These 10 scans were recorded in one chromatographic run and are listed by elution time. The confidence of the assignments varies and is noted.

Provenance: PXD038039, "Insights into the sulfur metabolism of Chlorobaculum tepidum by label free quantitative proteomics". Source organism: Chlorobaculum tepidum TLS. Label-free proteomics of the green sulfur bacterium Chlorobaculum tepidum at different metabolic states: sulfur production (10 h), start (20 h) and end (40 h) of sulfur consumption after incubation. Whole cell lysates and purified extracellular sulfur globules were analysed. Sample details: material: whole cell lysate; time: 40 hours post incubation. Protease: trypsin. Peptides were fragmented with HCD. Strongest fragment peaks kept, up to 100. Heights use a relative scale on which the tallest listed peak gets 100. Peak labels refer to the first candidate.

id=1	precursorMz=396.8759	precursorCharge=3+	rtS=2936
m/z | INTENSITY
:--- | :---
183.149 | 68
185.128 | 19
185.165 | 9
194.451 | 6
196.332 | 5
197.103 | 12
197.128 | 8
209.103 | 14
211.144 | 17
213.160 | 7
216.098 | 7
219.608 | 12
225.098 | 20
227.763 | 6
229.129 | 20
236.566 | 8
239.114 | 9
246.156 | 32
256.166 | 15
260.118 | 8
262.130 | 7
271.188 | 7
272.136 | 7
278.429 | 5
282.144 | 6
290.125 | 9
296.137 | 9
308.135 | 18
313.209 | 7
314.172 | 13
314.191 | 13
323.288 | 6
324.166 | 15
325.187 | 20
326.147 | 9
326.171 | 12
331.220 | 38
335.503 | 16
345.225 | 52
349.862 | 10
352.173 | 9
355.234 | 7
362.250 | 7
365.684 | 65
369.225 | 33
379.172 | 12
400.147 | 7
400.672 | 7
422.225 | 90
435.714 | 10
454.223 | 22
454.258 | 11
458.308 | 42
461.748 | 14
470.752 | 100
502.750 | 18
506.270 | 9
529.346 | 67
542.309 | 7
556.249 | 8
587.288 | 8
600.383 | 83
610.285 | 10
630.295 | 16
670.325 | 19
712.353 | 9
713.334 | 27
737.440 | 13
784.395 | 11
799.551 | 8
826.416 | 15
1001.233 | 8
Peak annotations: y2 331.220 | y5++ 324.166 | y7++ 454.223 | y8++ 502.750 | y8+++ 335.503 | b2 185.128 | y2-H2O 313.209 | y2-NH3 314.191 | y4-NH3++ 272.136 | y5-NH3 630.295 | y7-CH4SO++ 422.225 | y8-CH4SO++ 470.752
Likeliest peptide: LAPLM[Oxidation]SNDRR (confidence 90%)
Likely also present: GGM[Oxidation]TSHAALVAR [z=3] - y2 246.156 | y3 345.225 | y4 458.308 | y5 529.346 | y6 600.383 | y7 737.440

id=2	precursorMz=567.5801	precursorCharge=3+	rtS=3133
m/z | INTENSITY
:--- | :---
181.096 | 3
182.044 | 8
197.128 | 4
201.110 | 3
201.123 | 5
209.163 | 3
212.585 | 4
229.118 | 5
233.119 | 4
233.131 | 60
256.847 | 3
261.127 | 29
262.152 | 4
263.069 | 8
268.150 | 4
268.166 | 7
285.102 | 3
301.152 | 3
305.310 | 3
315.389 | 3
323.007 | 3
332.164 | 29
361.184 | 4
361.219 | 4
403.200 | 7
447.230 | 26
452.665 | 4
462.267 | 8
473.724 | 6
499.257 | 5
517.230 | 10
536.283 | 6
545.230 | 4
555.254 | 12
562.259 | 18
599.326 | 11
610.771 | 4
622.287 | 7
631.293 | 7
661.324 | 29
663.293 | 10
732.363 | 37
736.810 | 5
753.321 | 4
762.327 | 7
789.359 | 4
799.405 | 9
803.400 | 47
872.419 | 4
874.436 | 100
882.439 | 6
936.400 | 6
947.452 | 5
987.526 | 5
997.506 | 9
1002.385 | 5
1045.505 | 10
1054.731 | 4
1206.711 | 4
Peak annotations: y2 262.152 | y3 361.219 | y4 462.267 | y5 599.326 | y7 799.405 | y8++ 473.724 | y9++ 555.254 | y11++ 663.293 | y12++ 736.810 | b2 229.118 | y8-CH4SO 882.439 | y9-CH4SO 1045.505 | y10-H2O++ 610.771 | y11-CH4SO++ 631.293 | a2 201.123
Likeliest peptide: IDM[Oxidation]SEYM[Oxidation]EAHTVSR (confidence 90%)
Likely also present: M[Oxidation]IAAAVDGGASR [z=2] - b2 261.127 | b3 332.164 | b4 403.200 | y5 447.230 | y6 562.259 | y7 661.324 | y8 732.363 | y9 803.400 | y10 874.436 | y11 987.526

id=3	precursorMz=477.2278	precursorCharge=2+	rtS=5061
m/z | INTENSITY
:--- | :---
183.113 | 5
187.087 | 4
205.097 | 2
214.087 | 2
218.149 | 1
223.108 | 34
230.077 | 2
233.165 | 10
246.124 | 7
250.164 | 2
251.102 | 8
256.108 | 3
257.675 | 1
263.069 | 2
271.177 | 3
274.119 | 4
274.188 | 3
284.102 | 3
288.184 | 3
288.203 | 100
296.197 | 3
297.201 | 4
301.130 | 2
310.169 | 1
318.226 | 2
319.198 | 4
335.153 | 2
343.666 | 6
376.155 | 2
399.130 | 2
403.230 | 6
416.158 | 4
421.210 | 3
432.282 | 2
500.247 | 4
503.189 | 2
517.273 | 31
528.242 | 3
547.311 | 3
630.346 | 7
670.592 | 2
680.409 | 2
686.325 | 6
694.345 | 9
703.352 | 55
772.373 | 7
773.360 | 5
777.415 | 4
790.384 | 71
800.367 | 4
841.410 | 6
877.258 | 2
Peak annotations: y2 288.203 | y3 403.230 | y4 517.273 | y5 703.352 | y6 790.384 | b2 251.102 | y2-NH3 271.177 | y4-NH3 500.247 | y5-NH3 686.325 | y5-NH3++ 343.666 | y6-H2O 772.373 | y6-NH3 773.360 | a2 223.108 | int ND 230.077 | int SW-CO 246.124 | int SW-H2O 256.108 | int SW 274.119 | int WN 301.130 | int WND 416.158 | int SWND 503.189
Likeliest peptide: YSWNDIR (confidence 99%)
Likely also present: LFM[Oxidation]DITAK [z=2] - y2 218.149 | y3 319.198 | y4 432.282 | y5 547.311 | y6 694.345 | y7 841.410

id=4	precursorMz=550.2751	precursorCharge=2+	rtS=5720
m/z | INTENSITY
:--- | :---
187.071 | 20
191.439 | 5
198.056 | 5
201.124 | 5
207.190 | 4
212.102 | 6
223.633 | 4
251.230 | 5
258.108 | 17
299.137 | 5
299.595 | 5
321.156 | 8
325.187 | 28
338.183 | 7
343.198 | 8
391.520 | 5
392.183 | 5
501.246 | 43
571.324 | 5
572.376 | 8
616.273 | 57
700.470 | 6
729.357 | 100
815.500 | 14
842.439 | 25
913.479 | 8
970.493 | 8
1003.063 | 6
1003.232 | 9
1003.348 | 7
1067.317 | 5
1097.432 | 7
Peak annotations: y2 338.183 | y3 501.246 | y4 616.273 | y5 729.357 | y6 842.439 | y7 913.479 | y8 970.493 | b2 187.071 | b3 258.108 | y2-NH3 321.156 | int LDY 392.183
Likeliest peptide: EGAILDYYR (confidence 99%)

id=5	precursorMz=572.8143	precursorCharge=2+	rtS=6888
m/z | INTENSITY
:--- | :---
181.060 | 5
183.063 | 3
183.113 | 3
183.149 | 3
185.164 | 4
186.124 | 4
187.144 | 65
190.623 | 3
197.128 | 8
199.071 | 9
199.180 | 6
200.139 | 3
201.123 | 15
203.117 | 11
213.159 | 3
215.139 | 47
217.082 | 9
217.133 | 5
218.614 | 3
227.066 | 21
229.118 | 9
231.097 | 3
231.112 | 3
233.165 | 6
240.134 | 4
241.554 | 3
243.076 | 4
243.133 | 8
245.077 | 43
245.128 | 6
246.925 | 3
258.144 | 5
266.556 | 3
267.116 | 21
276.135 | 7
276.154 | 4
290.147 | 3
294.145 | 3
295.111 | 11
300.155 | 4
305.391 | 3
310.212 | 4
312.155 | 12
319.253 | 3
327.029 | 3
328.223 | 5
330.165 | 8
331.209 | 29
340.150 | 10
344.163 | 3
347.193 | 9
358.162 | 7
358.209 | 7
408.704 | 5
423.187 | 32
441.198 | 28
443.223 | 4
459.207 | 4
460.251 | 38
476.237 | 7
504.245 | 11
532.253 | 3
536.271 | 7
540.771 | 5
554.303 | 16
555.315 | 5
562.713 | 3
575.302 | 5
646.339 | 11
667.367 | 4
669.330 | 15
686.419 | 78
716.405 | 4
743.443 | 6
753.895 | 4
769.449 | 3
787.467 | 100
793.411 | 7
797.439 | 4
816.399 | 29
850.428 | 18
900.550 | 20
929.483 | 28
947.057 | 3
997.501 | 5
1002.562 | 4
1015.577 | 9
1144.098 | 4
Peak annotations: y3 331.209 | y4 460.251 | y6 686.419 | y7 787.467 | y8 900.550 | y9 1015.577 | b2 245.077 | b3 358.162 | b4 459.207 | y4-NH3 443.223 | y7-H2O 769.449 | b2-H2O 227.066 | b3-H2O 340.150 | b4-H2O 441.198 | b6-H2O 667.367 | a2 217.082 | a3 330.165 | int IT-CO 187.144 | int IT-H2O 197.128 | int DI-CO 201.123 | int IT 215.139 | int DI 229.118 | int LE 243.133 | int LEG 300.155 | int ITL-H2O 310.212 | int ITL 328.223
Likeliest peptide: EDITLLEGVR (confidence 99%)

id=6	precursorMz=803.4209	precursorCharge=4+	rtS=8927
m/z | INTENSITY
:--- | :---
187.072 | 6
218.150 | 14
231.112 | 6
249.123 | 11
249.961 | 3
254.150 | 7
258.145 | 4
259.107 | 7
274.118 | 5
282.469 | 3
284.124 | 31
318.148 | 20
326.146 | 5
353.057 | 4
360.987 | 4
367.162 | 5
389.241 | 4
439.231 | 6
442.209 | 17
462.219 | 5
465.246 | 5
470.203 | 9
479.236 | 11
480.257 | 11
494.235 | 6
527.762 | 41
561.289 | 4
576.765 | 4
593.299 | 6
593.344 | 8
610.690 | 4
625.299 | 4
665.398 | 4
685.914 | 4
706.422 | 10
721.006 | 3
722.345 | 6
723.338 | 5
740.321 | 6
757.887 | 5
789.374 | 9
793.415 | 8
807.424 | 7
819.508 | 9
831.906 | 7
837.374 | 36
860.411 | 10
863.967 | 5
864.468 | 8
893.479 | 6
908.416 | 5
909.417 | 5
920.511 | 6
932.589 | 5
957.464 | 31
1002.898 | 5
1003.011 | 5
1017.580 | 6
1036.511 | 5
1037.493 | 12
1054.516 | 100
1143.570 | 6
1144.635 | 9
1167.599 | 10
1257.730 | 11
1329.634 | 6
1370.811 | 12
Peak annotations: y2 218.150 | y4 462.219 | y5 561.289 | y7 789.374 | y8 860.411 | y9 957.464 | y9++ 479.236 | y10 1054.516 | y10++ 527.762 | y11 1167.599 | b3 318.148 | y10-H2O 1036.511 | y10-NH3 1037.493 | y15-H2O++ 807.424 | b3-CH4SO 254.150 | int AD 187.072 | int PAD 284.124 | int PNN 326.146 | int PNNL 439.231 | int DHVI 465.246 | int PADW 470.203 | int KDHV 480.257 | int PPANN 494.235 | int PNNLLI 665.398
Likeliest peptide: VAM[Oxidation]PADWPNNLLIKDHVIIPPANNVEDAK (confidence 90%)

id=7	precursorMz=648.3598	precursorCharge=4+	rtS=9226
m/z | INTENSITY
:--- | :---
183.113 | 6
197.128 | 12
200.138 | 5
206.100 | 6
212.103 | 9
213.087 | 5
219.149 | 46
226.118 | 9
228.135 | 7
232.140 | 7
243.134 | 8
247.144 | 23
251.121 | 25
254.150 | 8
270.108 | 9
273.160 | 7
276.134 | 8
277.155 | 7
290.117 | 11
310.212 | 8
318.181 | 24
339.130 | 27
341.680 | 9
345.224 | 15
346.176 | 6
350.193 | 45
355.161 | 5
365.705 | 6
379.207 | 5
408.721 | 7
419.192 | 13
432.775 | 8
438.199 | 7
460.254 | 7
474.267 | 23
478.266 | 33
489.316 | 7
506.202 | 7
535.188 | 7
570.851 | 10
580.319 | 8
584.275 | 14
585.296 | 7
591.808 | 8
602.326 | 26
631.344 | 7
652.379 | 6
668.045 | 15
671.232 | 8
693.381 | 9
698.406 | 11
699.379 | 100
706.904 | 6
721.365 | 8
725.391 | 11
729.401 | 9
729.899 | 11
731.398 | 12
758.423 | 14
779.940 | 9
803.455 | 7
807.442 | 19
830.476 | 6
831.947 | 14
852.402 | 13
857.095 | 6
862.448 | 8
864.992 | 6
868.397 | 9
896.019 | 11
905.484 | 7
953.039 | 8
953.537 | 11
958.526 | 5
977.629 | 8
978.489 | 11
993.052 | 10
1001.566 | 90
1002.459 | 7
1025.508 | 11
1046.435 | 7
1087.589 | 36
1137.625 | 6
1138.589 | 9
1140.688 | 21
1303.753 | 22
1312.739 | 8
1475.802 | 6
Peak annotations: y2 232.140 | y3 345.224 | y5 602.326 | y6 699.379 | y6++ 350.193 | y7 862.448 | y8 1025.508 | y9 1138.589 | y13++ 803.455 | y15++ 896.019 | y16++ 953.039 | y17++ 1001.566 | y17+++ 668.045 | y19++ 1087.589 | y19+++ 725.391 | y20+++ 758.423 | y21+++ 807.442 | b3 318.181 | b5 474.267 | b16++ 864.992 | y5-NH3 585.296 | y6-NH3++ 341.680 | y17-NH3++ 993.052 | int PN 212.103 | int DP 213.087 | int VF-CO 219.149 | int PQ 226.118 | int EI 243.134 | int VF 247.144 | int GDP 270.108 | int LY 277.155 | int PQE 355.161 | int FVGD 419.192 | y16++ M+1 953.537
Likeliest peptide: AVFVGDPNGKVRLVLYYPQEIGR (confidence 99%)

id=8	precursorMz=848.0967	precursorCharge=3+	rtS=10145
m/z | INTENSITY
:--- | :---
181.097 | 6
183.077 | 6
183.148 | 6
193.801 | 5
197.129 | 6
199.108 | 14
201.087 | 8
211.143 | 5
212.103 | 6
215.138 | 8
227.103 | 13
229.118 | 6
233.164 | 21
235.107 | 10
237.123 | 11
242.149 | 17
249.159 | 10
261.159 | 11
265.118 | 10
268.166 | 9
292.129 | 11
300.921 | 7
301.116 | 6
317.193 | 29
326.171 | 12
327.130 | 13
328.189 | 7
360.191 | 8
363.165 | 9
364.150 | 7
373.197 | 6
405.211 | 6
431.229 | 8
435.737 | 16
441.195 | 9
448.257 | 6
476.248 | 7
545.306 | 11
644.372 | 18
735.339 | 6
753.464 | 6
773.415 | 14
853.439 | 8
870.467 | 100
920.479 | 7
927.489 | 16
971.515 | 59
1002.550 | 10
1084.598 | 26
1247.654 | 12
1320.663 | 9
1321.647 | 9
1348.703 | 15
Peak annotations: y3 317.193 | y5 545.306 | y6 644.372 | y7 773.415 | y8 870.467 | y8++ 435.737 | y9 971.515 | y10 1084.598 | y11 1247.654 | y12 1348.703 | b3 242.149 | b4 405.211 | b5 476.248 | y8-NH3 853.439 | a5 448.257 | int TP-H2O 181.097 | int AE-H2O 183.077 | int IT-H2O 197.129 | int TP 199.108 | int AE 201.087 | int IT 215.138 | int PE 227.103 | int EV 229.118 | int YA 235.107 | int TY-CO 237.123 | int TY 265.118 | int PEV 326.171 | int VLD 328.189 | int YAE 364.150
Likeliest peptide: GALYAYAEANGITYITPEVLDAAR (confidence 99%)

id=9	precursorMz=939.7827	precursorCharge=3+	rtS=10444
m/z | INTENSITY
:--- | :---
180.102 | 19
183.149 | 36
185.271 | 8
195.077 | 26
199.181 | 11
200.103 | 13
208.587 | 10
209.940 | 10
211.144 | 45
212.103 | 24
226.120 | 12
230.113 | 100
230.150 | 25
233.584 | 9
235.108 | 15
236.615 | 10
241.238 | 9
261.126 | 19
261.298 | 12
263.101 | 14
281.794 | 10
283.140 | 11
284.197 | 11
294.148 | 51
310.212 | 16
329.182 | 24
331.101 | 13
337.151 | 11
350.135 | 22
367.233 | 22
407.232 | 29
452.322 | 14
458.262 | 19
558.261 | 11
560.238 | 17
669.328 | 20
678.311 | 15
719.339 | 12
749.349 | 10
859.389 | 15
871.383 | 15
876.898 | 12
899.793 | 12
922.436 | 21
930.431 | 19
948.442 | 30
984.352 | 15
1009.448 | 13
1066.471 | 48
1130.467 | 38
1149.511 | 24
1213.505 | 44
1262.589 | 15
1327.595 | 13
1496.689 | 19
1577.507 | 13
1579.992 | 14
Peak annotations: y2 294.148 | y3 407.232 | y5 669.328 | y7 871.383 | y10 1130.467 | b2 230.113 | b3 329.182 | b6 678.311 | b7 749.349 | b9 948.442 | y2-CH4SO 230.150 | y4-CH4SO 458.262 | y9-CH4SO 1009.448 | y10-CH4SO 1066.471 | y11-CH4SO 1213.505 | y14-CH4SO 1496.689 | b2-H2O 212.103 | b8-H2O 859.389 | b9-H2O 930.431 | int GIL 284.197 | int PLV 310.212 | int SFD 350.135 | int PLVG 367.233
Likeliest peptide: TQVSFDAQAPLVGILM[Oxidation]GSDSDFDIM[Oxidation]K (confidence 90%)

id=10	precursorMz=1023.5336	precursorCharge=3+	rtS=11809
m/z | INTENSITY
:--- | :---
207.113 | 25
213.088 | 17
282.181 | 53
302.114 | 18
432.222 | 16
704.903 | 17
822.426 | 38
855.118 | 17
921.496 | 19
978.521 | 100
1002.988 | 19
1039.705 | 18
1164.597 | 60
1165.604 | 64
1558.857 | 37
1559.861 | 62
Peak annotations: y7 822.426 | y8 921.496 | y9 978.521 | y10 1164.597 | y14 1558.857 | a2 207.113 | int AIP 282.181 | int WD 302.114 | y10 M+1 1165.604 | y14 M+1 1559.861
Likeliest peptide: SFWDWSIFLGSAIPALLWGVAMANFIR (confidence 60%) or something else (confidence 40%)